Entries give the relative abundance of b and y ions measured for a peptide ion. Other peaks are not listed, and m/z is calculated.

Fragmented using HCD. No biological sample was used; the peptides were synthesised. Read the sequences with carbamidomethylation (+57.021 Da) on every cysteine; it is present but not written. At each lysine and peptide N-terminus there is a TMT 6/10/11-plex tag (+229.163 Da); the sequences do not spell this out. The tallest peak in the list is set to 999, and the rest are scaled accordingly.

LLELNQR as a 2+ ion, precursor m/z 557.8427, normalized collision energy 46
175.119 589 y1
303.178 120 y2
343.254 709 b1
417.220 80 y3
456.338 589 b2
530.305 310 y4
585.381 999 b3
659.347 90 y5
698.465 140 b4
772.431 150 y6
812.508 60 b5

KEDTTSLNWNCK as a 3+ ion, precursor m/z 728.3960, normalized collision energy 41
268.657 10 y2^2
294.218 30 b1^2
358.739 80 b2^2
376.276 400 y1
416.252 999 b3^2
466.776 190 b4^2
517.300 310 b5^2
536.306 519 y2
560.816 529 b6^2
587.428 110 b1
617.358 130 b7^2
650.349 609 y3
674.380 440 b8^2
716.471 60 b2
767.419 20 b9^2
824.441 10 b10^2
831.498 260 b3
836.429 260 y4
932.545 100 b4
950.472 180 y5
1033.593 90 b5
1063.556 40 y6
1120.625 110 b6
1150.588 50 y7
1233.709 50 b7
1251.635 20 y8
1347.752 120 b8
1352.683 30 y9

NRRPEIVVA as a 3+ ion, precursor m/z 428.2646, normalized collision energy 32
189.123 150 y2
328.711 43 b3^2
441.759 719 b5^2
498.301 688 b6^2
547.835 999 b7^2
597.369 107 b8^2

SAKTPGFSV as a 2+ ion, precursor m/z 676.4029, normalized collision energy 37
118.086 20 y1
205.118 160 y2
317.202 260 b1
388.239 180 b2
423.776 839 b4^2
472.302 20 b5^2
500.813 949 b6^2
506.261 370 y5
574.347 999 b7^2
607.309 110 y6
617.863 799 b8^2
745.497 220 b3
846.545 250 b4
964.567 120 y7
1000.619 50 b6
1035.604 130 y8
1147.688 40 b7

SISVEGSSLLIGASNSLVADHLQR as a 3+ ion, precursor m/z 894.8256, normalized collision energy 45
175.119 719 y1
303.178 130 y2
317.202 310 b1
430.286 340 b2
517.318 709 b3
553.320 999 y4
616.387 759 b4
739.385 260 y6
745.429 579 b5
802.451 400 b6
838.453 170 y7
889.483 420 b7
951.537 130 y8
976.515 679 b8
1089.599 290 b9
1202.683 150 b10
1367.703 130 y13
1480.787 100 y14

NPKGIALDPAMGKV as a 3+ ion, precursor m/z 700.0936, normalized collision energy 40
344.213 490 b1
399.766 60 b3^2
416.252 40 y6^2
428.276 210 b4^2
441.266 20 b2
475.344 90 y2
484.818 400 b5^2
520.337 470 b6^2
530.307 60 y8^2
532.366 360 y3
576.879 130 b7^2
634.392 999 b8^2
650.878 20 y11^2
663.406 300 y4
682.919 30 b9^2
718.437 70 b10^2
734.443 150 y5
783.958 10 b11^2
798.524 30 b3
831.496 869 y6
855.545 50 b4
878.034 80 y13^2
946.523 80 y7
968.629 40 b5
1039.666 60 b6
1059.607 30 y8
1130.644 50 y9
1152.750 20 b7
1243.728 30 y10
1267.777 80 b8
1300.750 20 y11

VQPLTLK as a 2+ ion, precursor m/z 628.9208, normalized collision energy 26
329.239 666 b1
457.297 999 b2
800.544 999 y5
928.603 333 y6